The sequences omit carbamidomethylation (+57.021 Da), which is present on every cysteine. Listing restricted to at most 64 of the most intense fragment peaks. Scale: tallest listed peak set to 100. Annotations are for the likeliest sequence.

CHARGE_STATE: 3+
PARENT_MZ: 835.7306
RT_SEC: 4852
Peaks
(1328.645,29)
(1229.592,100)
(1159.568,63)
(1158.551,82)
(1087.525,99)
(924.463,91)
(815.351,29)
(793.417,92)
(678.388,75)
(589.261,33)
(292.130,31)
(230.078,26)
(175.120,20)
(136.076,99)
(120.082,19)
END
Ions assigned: y1 +R (175.120), y5 (678.388), y6 +D (793.417), y7 +M (924.463), y8 +Y (1087.525), y9 +A (1158.551), y10 +A (1229.592), y11 +V (1328.645), b2 +ND (230.078), b7 (815.351), internal YQ (292.130), immonium Y (136.076)
Top hit: NDEQNTLYQAVAAYMDVYQLR
Reliability: 99%
Runners-up: n/a
Modifications: none
Elemental formula: C109H165N29O37S
Monoisotopic mass: 2504.1642 Da
Precursor mass error: +2.3 ppm
Backbone bonds with an ion: 10 of 20
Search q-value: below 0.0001
Organism: Brucella abortus
Precursor neutral mass: 2504.170 Da
Order not shown by the fragments: N1-D2, E3-L7, Y8-A10, V17-L20

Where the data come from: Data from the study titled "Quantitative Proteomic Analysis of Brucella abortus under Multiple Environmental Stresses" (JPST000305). The sample was obtained from Brucella abortus. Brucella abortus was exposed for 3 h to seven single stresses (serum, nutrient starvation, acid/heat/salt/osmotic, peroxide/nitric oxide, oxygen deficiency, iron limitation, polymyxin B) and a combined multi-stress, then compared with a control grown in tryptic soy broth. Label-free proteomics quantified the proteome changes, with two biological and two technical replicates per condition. Recorded for this sample: strain: 104-M; material: cells. Digestion protease: trypsin. Spectrometer: Q Exactive.